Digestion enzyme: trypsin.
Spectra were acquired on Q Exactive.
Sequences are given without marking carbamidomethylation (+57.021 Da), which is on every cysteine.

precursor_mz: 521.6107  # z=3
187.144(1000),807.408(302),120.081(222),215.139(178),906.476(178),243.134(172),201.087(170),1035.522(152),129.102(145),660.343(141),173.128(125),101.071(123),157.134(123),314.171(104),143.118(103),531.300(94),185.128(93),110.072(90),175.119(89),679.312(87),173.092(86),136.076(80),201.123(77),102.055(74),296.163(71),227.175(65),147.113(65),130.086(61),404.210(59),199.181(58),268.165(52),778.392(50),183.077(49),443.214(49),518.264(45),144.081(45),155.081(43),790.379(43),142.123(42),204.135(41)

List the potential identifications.
TLEAIEVFENNRK (0.99)

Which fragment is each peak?
y1: 147.113
y4: 531.300
y5: 660.343
y6: 807.408
y6(2+): 404.210
y7: 906.476
y8: 1035.522
y8(2+): 518.264
b2: 215.139
y1-H2O: 129.102
y1-NH3: 130.086
y6-NH3: 790.379
a2: 187.144
internal-AI-CO: 157.134
internal-EA-CO: 173.092
internal-EA-H2O: 183.077
internal-AI: 185.128
internal-EA: 201.087
internal-LE: 243.134
internal-LEA-H2O: 296.163
internal-LEA: 314.171
internal-EAIE: 443.214
imm E: 102.055
imm F: 120.081

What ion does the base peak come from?
The peak at m/z 187.144 is a2: the first 2 residues (TL), charge 1+, minus CO.

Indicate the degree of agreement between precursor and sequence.
Error in ppm: +0.2 (calculated m/z 521.6106).